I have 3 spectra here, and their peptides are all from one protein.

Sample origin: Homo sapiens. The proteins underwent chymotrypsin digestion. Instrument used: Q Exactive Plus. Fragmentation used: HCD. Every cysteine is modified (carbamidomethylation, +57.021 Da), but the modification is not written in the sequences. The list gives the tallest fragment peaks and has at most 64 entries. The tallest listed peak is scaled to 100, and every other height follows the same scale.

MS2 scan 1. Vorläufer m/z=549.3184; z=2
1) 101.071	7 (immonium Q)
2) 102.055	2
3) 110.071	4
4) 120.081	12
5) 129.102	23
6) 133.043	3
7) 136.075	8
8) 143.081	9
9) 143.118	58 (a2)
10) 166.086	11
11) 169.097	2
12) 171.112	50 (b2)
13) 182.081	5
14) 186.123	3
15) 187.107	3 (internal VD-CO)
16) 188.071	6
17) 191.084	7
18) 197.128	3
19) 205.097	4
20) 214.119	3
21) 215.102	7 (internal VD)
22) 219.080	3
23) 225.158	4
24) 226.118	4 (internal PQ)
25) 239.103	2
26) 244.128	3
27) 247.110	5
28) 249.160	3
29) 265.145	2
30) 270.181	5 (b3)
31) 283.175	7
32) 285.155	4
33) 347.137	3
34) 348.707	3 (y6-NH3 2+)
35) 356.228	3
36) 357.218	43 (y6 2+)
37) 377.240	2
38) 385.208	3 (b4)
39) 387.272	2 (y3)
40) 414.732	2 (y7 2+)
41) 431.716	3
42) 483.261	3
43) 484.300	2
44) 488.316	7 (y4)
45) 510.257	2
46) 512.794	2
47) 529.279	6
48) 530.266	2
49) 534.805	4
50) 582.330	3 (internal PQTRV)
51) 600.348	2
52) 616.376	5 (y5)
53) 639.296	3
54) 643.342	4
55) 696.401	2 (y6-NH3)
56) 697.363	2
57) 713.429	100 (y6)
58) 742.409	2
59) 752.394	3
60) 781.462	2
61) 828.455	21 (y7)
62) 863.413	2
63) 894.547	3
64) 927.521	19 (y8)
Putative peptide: AVVDPQTRVL - very strong

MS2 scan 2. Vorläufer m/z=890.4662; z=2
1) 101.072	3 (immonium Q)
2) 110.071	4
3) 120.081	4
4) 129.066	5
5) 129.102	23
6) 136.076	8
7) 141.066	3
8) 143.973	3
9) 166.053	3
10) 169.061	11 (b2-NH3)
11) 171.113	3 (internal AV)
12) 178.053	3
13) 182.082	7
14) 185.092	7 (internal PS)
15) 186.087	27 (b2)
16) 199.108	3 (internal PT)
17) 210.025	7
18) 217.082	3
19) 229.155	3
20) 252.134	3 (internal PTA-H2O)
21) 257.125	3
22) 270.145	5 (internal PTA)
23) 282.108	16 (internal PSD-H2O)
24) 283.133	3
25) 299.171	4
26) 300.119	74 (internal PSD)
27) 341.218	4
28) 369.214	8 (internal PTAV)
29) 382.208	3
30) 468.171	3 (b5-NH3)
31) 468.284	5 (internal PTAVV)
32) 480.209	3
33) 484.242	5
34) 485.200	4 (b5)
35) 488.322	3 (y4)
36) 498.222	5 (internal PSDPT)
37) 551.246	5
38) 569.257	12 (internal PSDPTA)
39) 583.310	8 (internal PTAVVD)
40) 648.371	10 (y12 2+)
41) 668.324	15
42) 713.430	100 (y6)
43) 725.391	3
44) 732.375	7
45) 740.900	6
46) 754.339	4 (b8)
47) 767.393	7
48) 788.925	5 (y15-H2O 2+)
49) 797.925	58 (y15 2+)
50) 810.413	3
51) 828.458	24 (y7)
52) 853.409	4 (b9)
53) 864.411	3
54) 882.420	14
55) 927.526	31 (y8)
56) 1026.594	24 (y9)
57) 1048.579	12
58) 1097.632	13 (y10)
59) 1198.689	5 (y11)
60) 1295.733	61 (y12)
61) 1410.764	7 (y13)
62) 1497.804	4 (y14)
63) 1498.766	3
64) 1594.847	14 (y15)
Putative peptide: GQPSDPTAVVDPQTRVL - very strong

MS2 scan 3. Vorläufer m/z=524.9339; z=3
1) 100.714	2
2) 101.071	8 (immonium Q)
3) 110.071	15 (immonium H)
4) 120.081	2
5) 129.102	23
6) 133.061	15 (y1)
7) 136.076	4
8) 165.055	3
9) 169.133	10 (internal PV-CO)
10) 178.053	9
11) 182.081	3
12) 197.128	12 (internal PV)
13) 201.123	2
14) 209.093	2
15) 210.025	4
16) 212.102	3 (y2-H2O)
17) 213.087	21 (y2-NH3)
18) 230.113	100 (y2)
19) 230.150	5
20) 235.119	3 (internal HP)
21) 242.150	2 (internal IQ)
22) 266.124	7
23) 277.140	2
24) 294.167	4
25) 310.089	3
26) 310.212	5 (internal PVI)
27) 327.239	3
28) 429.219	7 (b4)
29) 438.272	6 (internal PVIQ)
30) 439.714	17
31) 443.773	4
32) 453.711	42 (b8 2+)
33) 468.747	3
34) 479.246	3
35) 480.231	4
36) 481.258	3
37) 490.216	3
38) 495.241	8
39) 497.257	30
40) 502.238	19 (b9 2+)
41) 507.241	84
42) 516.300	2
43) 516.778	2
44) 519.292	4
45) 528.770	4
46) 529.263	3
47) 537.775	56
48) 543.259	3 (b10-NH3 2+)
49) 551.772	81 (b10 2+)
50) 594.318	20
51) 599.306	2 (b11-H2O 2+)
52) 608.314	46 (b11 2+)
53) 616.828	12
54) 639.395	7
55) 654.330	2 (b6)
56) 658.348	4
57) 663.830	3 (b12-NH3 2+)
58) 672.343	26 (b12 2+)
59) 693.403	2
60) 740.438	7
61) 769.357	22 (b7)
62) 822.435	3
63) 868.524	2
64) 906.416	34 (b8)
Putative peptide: RSANPQDHPVIQPN - very strong

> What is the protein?
Choline dehydrogenase, mitochondrial (CHDH, Q8NE62).

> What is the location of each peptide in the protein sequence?
RSANPQDHPVIQPN (438-451), GQPSDPTAVVDPQTRVL (519-535), AVVDPQTRVL (526-535).

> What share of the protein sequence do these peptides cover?
5% of the protein: 31 of 594 residues.